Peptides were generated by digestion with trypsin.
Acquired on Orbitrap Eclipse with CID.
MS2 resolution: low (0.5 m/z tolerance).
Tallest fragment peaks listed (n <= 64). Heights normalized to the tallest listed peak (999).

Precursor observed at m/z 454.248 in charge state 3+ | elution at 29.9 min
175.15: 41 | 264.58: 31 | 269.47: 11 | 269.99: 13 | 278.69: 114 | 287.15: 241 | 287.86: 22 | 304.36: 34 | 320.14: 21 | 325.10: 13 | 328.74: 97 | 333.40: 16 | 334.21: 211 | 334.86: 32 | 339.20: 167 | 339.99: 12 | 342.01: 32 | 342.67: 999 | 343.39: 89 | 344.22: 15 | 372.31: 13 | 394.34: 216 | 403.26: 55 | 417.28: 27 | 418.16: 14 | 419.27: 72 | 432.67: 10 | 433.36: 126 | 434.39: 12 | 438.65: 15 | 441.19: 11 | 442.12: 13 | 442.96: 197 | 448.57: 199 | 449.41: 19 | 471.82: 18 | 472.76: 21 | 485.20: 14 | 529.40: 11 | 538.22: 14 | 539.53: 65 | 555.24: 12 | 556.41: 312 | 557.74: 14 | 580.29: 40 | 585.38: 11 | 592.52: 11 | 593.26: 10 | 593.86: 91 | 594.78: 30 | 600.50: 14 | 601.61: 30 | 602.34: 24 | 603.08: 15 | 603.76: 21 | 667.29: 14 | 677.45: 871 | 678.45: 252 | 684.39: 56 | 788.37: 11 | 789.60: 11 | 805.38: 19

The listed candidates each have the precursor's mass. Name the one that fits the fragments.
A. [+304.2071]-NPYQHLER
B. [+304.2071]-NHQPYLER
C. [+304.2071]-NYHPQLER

Chosen: B ([+304.2071]-NHQPYLER). Matched fragment ions of the b and y series: 9 for A, 17 for B and 8 for C.

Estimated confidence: secure, 99%
Fragment assignments:
y1	175.15
b2^2	278.69
y2-17	287.15
y5^2	339.20
b3^2	342.67
y6-18^2	394.34
y6^2	403.26
y3	417.28
b1	419.27
precursor-18^3	448.57
b5^2	472.76
b2	556.41
y4	580.29
b7^2	593.86
y5	677.45
y5+i	678.45
b3	684.39